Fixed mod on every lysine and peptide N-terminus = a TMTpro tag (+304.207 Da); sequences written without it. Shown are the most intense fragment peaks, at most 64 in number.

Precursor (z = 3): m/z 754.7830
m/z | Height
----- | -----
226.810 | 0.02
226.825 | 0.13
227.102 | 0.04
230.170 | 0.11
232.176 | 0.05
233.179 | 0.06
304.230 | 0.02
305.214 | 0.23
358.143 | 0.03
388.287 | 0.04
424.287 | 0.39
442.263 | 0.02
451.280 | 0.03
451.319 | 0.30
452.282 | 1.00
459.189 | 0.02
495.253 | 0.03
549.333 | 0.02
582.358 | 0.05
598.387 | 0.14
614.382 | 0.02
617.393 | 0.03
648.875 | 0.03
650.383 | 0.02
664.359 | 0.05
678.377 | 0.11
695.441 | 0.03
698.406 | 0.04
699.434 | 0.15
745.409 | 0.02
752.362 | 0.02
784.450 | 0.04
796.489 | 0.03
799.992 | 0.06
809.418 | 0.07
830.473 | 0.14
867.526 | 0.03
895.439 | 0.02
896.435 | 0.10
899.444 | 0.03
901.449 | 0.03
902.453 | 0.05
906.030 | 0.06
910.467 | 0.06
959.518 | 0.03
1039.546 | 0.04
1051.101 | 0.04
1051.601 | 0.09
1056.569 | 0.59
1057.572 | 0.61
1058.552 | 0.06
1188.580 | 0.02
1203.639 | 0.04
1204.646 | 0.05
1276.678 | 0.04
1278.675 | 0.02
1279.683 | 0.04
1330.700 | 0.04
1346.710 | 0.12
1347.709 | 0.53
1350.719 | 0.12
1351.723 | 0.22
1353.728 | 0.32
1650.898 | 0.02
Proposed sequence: FPN(+0.98)KEAVATIMK
Conf.: 99%
Formula: C85[13C]21H175N17[15N]6O27S
Cleavages seen: 9 of 11
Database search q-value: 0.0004
Neutral mass: 2261.327 Da
Fragment annotation:
451.32  y1 +K
582.36  y2 +M
695.44  y3 +I
796.49  y4 +T
867.53  y5 +A
799.99  y9^2
906.03  y11^2 +PN(+0.98)
452.28  b1 +F
549.33  b2 +P
664.36  b3 +N(+0.98)
648.88  b6^2 +KEA
698.41  b7^2 +V
784.45  b9^2 +AT
424.29  a1
305.21  cleaved tag

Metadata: Proteins were proteolysed with trypsin. MS/MS acquired on Orbitrap Fusion Lumos.